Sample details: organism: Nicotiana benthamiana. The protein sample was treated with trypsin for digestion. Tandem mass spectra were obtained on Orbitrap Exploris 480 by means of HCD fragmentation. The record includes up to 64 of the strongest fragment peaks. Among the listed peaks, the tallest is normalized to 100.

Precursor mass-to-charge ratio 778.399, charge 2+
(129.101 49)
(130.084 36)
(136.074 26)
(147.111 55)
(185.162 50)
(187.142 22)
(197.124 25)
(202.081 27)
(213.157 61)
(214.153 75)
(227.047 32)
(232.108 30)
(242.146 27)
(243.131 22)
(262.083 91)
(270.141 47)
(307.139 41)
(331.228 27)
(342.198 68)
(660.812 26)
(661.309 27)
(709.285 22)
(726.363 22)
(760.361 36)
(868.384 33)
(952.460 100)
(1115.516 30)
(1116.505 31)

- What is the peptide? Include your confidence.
  VLEVYPESYETVK
Conf.: 0.99

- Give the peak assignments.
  {"129.101": "y1-H2O", "130.084": "y1-NH3", "136.074": "imm. Y", "147.111": "y1", "185.162": "a2", "213.157": "b2", "342.198": "b3", "726.363": "y6", "952.460": "y8", "1115.516": "y9"}